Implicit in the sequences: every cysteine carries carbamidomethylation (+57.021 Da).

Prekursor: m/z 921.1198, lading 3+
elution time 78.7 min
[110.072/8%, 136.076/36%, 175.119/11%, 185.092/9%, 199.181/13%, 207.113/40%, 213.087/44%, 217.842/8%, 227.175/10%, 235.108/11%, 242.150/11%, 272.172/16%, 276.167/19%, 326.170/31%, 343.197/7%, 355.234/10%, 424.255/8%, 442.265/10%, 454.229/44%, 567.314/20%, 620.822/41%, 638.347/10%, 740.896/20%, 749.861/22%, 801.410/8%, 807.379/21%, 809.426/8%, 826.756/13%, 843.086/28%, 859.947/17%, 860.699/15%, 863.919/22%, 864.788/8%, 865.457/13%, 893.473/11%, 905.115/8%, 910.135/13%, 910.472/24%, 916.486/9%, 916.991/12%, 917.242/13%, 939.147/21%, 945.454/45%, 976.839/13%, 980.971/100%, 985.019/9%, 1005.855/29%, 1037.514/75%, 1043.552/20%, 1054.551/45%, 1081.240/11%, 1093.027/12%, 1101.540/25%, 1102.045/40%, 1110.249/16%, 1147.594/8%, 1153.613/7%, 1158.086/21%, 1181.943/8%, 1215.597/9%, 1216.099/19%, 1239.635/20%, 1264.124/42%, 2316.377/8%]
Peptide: AYPDLQIAYLDEEPPRK[+114.0429]EGGETR
Est. probability: 99%
PTMs: a diglycine remnant of ubiquitin on K17; Theoretical neutral mass: 2760.3355 Da; Mass error: +0.8 ppm; Explained intensity: 63%; Cleavages seen: 13 of 22; Organism: Phaffia rhodozyma; Observed mass: 2760.338 Da; Residues the ladder does not order: A1-Y2, P14-E21
Explained peaks: y1 175.119, y2 276.167, y10^2+ 620.822, y12^2+ 749.861, y13^2+ 807.379, y14^2+ 863.919, y15^2+ 945.454, y16^2+ 980.971, y17^2+ 1037.514, y18^2+ 1101.540, y19^2+ 1158.086, y20^2+ 1215.597, y21^2+ 1264.124, y21^3+ 843.086, b2 235.108, b7 801.410, y18-17^2+ 1093.027, a2 207.113, PD-28 internal 185.092, PD internal 213.087, LQ internal 242.150, PDL internal 326.170, LQI internal 355.234, PDLQ internal 454.229, PDLQI internal 567.314, PDLQIA internal 638.347, imm Y 136.076, y18^2+ 13C 1102.045, y20^2+ 13C 1216.099

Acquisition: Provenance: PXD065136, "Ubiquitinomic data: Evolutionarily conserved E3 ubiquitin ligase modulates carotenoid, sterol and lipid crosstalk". Organism(s): Phaffia rhodozyma. Recorded for this sample: strain: CBS 6938; genotype: wild type; material: cells; time: 12 h culture; extract: K-ε-GG ubiquitin remnant peptide enrichment. The protease used was trypsin. Fragmentation by HCD; spectra measured on Q Exactive HF-X.